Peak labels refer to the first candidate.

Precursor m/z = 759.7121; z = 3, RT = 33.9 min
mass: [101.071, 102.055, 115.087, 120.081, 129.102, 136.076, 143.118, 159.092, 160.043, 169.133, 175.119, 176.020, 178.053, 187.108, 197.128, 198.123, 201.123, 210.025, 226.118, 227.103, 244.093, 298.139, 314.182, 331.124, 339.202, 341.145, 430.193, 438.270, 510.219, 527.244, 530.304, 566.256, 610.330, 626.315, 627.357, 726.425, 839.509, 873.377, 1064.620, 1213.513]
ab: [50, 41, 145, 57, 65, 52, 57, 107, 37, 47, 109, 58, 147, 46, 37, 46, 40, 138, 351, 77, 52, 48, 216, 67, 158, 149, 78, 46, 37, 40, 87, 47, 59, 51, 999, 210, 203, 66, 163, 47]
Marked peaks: 175.119 is y1+, 530.304 is y5+, 627.357 is y6+, 314.182 is y6++, 726.425 is y7+, 839.509 is y8+, 1064.620 is y10+, 187.108 is b2+, 430.193 is b4+, 527.244 is b5+, 626.315 is b6+, 873.377 is b8+, 1213.513 is b11+, 610.330 is y6-NH3+, 298.139 is b3-H2O+, 510.219 is b5-NH3+, 169.133 is internal PV-CO, 197.128 is internal PV, 198.123 is internal PQ-CO, 226.118 is internal PQ, 227.103 is internal PE, 244.093 is internal EN, 331.124 is internal SEN, 339.202 is internal PQL, 341.145 is internal ENP, 438.270 is internal PQLV, 566.256 is internal PENPQ, 101.071 is imm(Q), 102.055 is imm(E)
Match: VSENPVSC(cam)PENPQLVPGALNR 99%
Calculated mass: 2276.1219 Da | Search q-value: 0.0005 | Neutral mass: 2276.114 Da

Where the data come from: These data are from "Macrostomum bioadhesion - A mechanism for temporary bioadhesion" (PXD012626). The sample material stems from Macrostomum lignano. The sample: strain: DV1; material: adhesive footprints. Protein digestion was performed with trypsin. MS instrument: Q Exactive | fragmentation: HCD.